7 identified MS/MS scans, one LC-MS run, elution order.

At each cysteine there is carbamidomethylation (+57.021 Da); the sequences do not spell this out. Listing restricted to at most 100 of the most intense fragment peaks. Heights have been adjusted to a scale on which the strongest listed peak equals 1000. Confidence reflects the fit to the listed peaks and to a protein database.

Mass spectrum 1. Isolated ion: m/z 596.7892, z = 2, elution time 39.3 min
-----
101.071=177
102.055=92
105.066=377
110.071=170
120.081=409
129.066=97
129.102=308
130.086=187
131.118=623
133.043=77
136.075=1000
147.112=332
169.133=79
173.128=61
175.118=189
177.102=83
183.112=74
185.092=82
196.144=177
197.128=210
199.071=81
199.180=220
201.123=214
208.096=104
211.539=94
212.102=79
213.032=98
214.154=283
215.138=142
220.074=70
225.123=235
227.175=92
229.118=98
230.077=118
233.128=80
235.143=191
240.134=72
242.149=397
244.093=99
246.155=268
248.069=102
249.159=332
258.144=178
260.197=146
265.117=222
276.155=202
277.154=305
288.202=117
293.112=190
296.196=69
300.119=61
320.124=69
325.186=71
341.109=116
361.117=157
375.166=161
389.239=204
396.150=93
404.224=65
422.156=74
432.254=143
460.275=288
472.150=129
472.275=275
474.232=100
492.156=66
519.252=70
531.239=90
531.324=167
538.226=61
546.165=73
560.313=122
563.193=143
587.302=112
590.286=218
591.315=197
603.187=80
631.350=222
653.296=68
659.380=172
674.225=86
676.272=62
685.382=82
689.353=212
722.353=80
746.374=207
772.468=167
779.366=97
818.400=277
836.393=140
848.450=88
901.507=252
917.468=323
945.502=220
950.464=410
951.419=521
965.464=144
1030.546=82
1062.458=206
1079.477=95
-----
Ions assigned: y1 +K at 147.112; y2 +E at 276.155; y3 +L at 389.239; y4 +A at 460.275; y5 +M at 591.315; y6 +M at 722.353; y7 +N at 836.393; y8 +D at 951.419; y9 +Q at 1079.477; b2 +LQ at 242.149; y1-H2O at 129.102; y1-NH3 at 130.086; y2-H2O at 258.144; y9-NH3 at 1062.458; y9-H2O++ at 531.239; b2-NH3 at 225.123; a2 at 214.154; int DNM at 361.117; int DNMM at 492.156; imm. Q at 101.071; imm. E at 102.055
Proposed sequence: LQDNMMALEK
Probability correct: 99%
Precursor error: +0.9 ppm
Bonds covered: 9 of 9
Neutral mass: 1191.564 Da
Residues whose order the peaks leave open: none

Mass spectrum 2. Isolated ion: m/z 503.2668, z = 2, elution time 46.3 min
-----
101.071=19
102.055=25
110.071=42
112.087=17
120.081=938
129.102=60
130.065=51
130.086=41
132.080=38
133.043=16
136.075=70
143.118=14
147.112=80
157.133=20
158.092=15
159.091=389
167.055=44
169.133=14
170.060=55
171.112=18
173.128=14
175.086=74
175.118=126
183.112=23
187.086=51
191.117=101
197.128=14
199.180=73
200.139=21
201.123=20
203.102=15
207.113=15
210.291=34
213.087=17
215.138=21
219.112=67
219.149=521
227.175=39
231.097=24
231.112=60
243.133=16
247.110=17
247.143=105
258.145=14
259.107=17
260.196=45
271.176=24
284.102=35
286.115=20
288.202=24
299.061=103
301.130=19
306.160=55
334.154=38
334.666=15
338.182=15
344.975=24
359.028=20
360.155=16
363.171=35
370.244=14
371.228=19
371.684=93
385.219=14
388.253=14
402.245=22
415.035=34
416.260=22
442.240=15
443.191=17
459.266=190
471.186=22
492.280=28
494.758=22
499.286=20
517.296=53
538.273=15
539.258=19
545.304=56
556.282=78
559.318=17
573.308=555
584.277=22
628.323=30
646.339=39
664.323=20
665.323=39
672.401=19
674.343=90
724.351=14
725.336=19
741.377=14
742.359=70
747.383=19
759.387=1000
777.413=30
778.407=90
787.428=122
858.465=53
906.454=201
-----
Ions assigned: y1 +R at 175.118; y2 +L at 288.202; y3 +N at 402.245; y4 +G at 459.266; y5 +N at 573.308; y6 +W at 759.387; y7 +F at 906.454; b2 +VF at 247.143; y1-NH3 at 158.092; y2-NH3 at 271.176; y3-NH3 at 385.219; y4-NH3 at 442.240; y5-NH3 at 556.282; y6-NH3 at 742.359; y6-NH3++ at 371.684; a2 at 219.149; int NGN at 286.115; int WN at 301.130; int FW-CO at 306.160; int FW at 334.154; imm. R-NH3 at 112.087; imm. F at 120.081; imm. W at 159.091
Proposed sequence: VFWNGNLR
Probability correct: 99%
Precursor error: -0.2 ppm
Bonds covered: 7 of 7
Neutral mass: 1004.519 Da
Residues whose order the peaks leave open: none

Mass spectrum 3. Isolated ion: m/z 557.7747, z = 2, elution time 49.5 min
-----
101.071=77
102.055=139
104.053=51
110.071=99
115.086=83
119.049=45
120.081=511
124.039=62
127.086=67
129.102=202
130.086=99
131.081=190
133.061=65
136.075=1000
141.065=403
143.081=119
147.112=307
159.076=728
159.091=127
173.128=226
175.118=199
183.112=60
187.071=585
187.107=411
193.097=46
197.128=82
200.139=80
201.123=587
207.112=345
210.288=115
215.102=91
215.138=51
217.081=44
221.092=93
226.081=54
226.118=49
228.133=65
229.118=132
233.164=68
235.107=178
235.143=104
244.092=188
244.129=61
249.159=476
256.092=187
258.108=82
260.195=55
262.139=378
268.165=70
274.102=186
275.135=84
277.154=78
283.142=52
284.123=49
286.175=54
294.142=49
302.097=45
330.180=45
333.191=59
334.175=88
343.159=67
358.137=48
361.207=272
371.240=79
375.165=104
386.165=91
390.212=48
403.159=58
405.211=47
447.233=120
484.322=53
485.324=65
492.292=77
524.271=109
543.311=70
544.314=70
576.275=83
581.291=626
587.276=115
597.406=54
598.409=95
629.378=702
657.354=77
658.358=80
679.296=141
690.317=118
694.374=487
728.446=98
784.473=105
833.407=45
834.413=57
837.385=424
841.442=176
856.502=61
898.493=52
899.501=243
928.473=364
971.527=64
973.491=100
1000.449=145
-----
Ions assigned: y1 +K at 147.112; y2 +D at 262.139; y3 +V at 361.207; y4 +Y at 524.271; y5 +G at 581.291; y6 +L at 694.374; y7 +F at 841.442; y8 +S at 928.473; b2 +GE at 187.071; b3 +S at 274.102; y1-H2O at 129.102; y1-NH3 at 130.086; y2-H2O at 244.129; b3-H2O at 256.092; b4-H2O at 403.159; a2 at 159.076; int LGY at 334.175; int SFLG at 405.211; imm. E at 102.055; imm. F at 120.081; imm. Y at 136.075
Proposed sequence: GESFLGYVDK
Probability correct: 99%
Precursor error: +0.5 ppm
Bonds covered: 8 of 9
Neutral mass: 1113.535 Da
Residues whose order the peaks leave open: G1-E2
Probably mixed in: DVDGEILPVR/2 at m/z 556.80, with y1 at 175.118; b2 at 215.102; y3 at 371.240; y4 at 484.322; y5 at 597.406; y8 at 898.493

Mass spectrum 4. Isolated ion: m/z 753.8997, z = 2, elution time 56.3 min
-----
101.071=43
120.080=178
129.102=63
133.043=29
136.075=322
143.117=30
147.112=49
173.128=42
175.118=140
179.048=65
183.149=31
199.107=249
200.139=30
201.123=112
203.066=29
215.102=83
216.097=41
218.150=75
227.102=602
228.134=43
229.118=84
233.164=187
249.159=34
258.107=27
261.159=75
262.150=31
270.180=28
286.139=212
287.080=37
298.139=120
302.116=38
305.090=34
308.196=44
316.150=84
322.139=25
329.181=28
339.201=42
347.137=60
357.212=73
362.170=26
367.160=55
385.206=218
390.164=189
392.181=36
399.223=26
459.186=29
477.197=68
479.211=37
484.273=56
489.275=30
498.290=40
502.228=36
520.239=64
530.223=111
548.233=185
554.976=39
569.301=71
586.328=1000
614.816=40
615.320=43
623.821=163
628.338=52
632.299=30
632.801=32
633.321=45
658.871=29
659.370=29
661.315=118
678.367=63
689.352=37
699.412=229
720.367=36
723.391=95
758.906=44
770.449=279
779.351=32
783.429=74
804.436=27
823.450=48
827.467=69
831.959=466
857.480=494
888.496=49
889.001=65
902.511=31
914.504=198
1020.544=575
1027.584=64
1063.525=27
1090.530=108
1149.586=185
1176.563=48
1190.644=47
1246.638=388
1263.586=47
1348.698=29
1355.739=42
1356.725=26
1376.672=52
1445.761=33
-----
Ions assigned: y1 +R at 175.118; y2 +S at 262.150; y4 +VQ at 489.275; y5 +P at 586.328; y6 +I at 699.412; y7 +A at 770.449; y8 +S at 857.480; y9 +Y at 1020.544; y10 +E at 1149.586; y11 +P at 1246.638; y11++ at 623.821; b2 +LF at 261.159; y5-NH3 at 569.301; y11-H2O++ at 614.816; y12-NH3 at 1376.672; b5-H2O at 632.299; a2 at 233.164; int PE-CO at 199.107; int VQ-CO at 200.139; int QS at 216.097; int PE at 227.102; int VQ at 228.134; int YSA at 322.139; int PEY at 390.164; int PEYS at 477.197; int PEYSA at 548.233; int PEYSAI at 661.315; imm. Q at 101.071; imm. F at 120.080; imm. Y at 136.075; y11-H2O++ isotope at 615.320
Proposed sequence: LFPEYSAIPVQSR
Probability correct: 99%
Precursor error: -2.0 ppm
Bonds covered: 10 of 12
Neutral mass: 1505.785 Da
Residues whose order the peaks leave open: L1-F2, V10-Q11

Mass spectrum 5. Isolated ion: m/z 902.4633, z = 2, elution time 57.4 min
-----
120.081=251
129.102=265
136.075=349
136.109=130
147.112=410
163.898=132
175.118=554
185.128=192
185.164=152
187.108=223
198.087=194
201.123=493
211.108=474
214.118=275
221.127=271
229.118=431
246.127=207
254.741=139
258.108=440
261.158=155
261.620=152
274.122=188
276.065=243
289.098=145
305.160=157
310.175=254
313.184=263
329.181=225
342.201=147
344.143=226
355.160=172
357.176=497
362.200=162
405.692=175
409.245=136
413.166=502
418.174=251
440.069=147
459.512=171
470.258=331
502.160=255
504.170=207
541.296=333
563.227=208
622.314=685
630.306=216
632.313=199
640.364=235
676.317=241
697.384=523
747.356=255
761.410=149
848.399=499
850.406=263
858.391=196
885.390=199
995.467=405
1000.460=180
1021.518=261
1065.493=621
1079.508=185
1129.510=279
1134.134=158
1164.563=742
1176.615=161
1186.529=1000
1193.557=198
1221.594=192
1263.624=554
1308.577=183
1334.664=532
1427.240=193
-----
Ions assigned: y1 +K at 147.112; y3 +SQ at 362.200; y5 +PY at 622.314; y7 +NN at 850.406; y9 +SQ at 1065.493; y10 +V at 1164.563; y11 +V at 1263.624; y11++ at 632.313; y12 +A at 1334.664; b3 +AAD at 258.108; b4 +V at 357.176; b5 +L at 470.258; b6 +A at 541.296; b7 +V at 640.364; y1-H2O at 129.102; a4 at 329.181; imm. Y at 136.075
Proposed sequence: AADVLAVVSQNNPYSQK
Probability correct: 99%
Precursor error: -2.3 ppm
Bonds covered: 10 of 16
Neutral mass: 1802.912 Da
Residues whose order the peaks leave open: A1-D3, S9-Q10, P13-Y14, S15-Q16

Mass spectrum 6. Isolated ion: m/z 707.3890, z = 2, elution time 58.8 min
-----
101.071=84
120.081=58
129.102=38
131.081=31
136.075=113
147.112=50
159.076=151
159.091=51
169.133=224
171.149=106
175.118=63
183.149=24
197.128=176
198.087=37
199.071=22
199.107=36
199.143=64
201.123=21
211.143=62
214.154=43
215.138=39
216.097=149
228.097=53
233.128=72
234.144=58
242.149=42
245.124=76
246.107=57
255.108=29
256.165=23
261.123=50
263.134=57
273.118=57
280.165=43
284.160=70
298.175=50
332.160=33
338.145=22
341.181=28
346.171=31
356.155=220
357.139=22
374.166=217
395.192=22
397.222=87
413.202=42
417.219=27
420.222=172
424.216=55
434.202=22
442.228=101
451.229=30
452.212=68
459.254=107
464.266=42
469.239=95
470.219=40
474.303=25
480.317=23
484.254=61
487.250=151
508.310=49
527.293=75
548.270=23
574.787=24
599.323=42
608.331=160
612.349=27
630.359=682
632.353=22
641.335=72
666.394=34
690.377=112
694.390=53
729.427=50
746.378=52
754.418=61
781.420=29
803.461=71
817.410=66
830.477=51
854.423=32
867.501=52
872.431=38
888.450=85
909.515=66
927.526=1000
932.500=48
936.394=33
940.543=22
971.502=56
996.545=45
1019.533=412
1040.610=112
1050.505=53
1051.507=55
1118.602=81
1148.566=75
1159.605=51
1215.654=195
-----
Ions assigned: y1 +K at 147.112; y2 +S at 234.144; y3 +W at 420.222; y5 +PI at 630.359; y6 +V at 729.427; y7 +T at 830.477; y8 +P at 927.526; y8++ at 464.266; y9 +L at 1040.610; b2 +TG at 159.076; b3 +S at 246.107; b4 +Q at 374.166; b5 +L at 487.250; y1-H2O at 129.102; y5-H2O at 612.349; y8-H2O at 909.515; b3-H2O at 228.097; b4-H2O at 356.155; b4-NH3 at 357.139; b5-H2O at 469.239; b5-NH3 at 470.219; a2 at 131.081; a4 at 346.171; a5 at 459.254; int VP-CO at 169.133; int LP-CO at 183.149; int VP at 197.128; int SQ-H2O at 198.087; int PT at 199.107; int TV at 201.123; int LP at 211.143; int QL-CO at 214.154; int SQ at 216.097; int QL at 242.149; int GSQ-H2O at 255.108; int GSQ at 273.118; int PTV-H2O at 280.165; int PTV at 298.175; int PIW at 397.222; int PIWS at 484.254; int PTVPI at 508.310; int PTVPIW at 694.390; imm. Q at 101.071; imm. W at 159.091
Proposed sequence: TGSQLPTVPIWSK
Probability correct: 99%
Precursor error: -2.1 ppm
Bonds covered: 10 of 12
Neutral mass: 1412.763 Da
Residues whose order the peaks leave open: T1-G2, P9-I10
Probably mixed in: KGEDLLESVPYAADTIQNR/3 at m/z 707.03, with y1 at 175.118; y3 at 417.219; y6 at 746.378; y7 at 817.410; b8 at 872.431; y8 at 888.450; b9 at 971.502; y9 at 1051.507; y10 at 1148.566

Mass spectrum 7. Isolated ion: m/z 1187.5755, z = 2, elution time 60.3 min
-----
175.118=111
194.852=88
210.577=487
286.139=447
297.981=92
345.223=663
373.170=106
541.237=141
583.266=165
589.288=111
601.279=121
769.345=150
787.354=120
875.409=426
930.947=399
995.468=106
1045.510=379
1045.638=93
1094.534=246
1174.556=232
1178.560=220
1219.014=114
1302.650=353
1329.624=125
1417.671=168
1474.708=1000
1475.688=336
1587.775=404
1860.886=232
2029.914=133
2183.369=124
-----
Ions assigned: y1 +R at 175.118; y3 +IG at 345.223; y5 +ED at 589.288; y8 +AQS at 875.409; y10 +GI at 1045.510; y11 +E at 1174.556; y12 +K at 1302.650; y13 +D at 1417.671; y14 +G at 1474.708; y15 +I at 1587.775; y17 +SW at 1860.886; y17++ at 930.947; y18++ +E at 995.468; y20++ +VV at 1094.534; b3 +ADV at 286.139; b6 +VES at 601.279; b7 +W at 787.354; b12 at 1329.624; b19 at 2029.914; b6-H2O at 583.266; b7-H2O at 769.345; p-H2O++ at 1178.560; int DKE at 373.170
Proposed sequence: ADVVESWIGDKEGIAQSEDIGR
Probability correct: 99%
Precursor error: -3.5 ppm
Bonds covered: 15 of 21
Neutral mass: 2373.136 Da
Residues whose order the peaks leave open: A1-D2, G13-I14, A15-S17, E18-D19, I20-G21

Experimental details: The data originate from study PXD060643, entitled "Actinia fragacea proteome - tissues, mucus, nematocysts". organism=Actinia fragacea. Proteome survey of the sea anemone Actinia fragacea, comparing the venomous nematocyst extract with four tissues (acrorhagi, tentacles, mesenteric filaments, column) and mucus secretion. Nematocysts were isolated from pooled tentacles of specimen batches, and tissues and mucus were dissected from three specimens, to catalogue toxins, antimicrobial peptides and other bioactive proteins. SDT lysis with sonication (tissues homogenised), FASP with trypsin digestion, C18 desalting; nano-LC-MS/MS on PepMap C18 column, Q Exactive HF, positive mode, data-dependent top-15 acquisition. Sample details: material: nematocysts; extract: SDT buffer protein extract, trypsin digest. Peptides were produced with trypsin as the protease. Spectra from Q Exactive HF.